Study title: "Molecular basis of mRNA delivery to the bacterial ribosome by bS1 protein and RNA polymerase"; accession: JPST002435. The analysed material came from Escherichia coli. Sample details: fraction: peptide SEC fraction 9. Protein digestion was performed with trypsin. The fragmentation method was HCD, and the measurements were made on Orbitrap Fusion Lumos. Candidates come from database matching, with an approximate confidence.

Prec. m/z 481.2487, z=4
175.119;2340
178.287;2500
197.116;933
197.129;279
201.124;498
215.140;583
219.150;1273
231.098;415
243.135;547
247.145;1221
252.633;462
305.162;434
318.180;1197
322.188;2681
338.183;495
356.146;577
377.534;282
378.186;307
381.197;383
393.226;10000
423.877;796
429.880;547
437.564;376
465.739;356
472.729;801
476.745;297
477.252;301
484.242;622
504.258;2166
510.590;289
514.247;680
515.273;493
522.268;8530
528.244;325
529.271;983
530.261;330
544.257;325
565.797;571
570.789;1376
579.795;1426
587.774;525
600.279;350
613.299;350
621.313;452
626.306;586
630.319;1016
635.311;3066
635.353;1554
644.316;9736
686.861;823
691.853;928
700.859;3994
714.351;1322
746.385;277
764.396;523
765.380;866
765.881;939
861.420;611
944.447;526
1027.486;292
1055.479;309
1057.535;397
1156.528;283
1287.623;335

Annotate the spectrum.
393.226 y3; 644.316 b11^2; 522.268 y4; 700.859 b12^2; 635.311 b11-H2O^2; 322.188 y2; 175.119 y1; 504.258 y4-H2O; 635.353 y5; 579.795 b10^2; 570.789 b10-H2O^2; 318.180 y5^2; 529.271 b9^2; 765.881 b13^2 isotope; 197.116 y3^2; 691.853 b12-H2O^2; 765.380 b13^2; 472.729 b8^2; 215.140 int IT; 243.135 int EL; 429.880 b11^3; 944.447 b8; 764.396 y6; 201.124 b2; 338.183 b3; 252.633 y4-H2O^2; 305.162 y2-NH3; 231.098 int TE; 1057.535 b9; 600.279 b5; 1287.623 b11; 476.745 parent-H2O^4; 510.590 b13^3; 197.129 int IT-H2O; 746.385 y6-H2O

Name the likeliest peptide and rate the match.
VTHFDKTDITELEAFR (99%)

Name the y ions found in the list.
y1, y2, y3, y4, y5 and y6.